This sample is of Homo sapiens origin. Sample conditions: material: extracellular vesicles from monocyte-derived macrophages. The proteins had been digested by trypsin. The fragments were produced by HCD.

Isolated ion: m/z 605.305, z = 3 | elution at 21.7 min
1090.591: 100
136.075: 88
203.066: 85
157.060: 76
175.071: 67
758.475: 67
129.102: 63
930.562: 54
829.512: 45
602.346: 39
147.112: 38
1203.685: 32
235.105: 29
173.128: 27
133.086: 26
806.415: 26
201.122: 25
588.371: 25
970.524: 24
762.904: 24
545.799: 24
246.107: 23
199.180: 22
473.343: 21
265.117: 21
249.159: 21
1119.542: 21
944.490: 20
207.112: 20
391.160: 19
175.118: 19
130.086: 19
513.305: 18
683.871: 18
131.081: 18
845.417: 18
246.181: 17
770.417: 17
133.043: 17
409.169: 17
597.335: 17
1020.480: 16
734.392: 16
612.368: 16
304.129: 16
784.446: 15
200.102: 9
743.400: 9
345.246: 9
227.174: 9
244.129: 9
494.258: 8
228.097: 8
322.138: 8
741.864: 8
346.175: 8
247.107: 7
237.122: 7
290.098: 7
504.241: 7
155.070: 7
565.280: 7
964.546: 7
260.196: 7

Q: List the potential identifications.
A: SDSGTYIC[Carbamidomethyl]TAGIDKVVK (prob. 0.99)

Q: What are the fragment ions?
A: y(10) at 1090.591 | imm. Y at 136.075 | b(2) at 203.066 | a(2) at 175.071 | y(7) at 758.475 | y(1)-18 at 129.102 | y(9) at 930.562 | y(8) at 829.512 | y(11)(2+) at 602.346 | y(1) at 147.112 | y(3)(2+) at 173.128 | y(15)(2+) at 806.415 | y(5) at 588.371 | y(14)(2+) at 762.904 | y(10)(2+) at 545.799 | internal SGT at 246.107 | y(4) at 473.343 | internal TY at 265.117 | y(1)-17 at 130.086 | y(12)(2+) at 683.871 | y(2) at 246.181 | imm. C(cam) at 133.043 | internal SGTY at 409.169 | y(13)(2+) at 734.392 | internal GTY-18 at 304.129 | y(3) at 345.246 | internal DK at 244.129 | internal SGT-18 at 228.097 | internal GTY at 322.138 | internal TY-18 at 247.107 | internal TY-28 at 237.122 | b(3) at 290.098

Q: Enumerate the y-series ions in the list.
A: y1, y2, y3, y4, y5, y7, y8, y9, y10, y11, y12, y13, y14 and y15.

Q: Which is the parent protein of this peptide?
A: Platelet endothelial cell adhesion molecule (PECAM1, P16284), residues 379 to 395.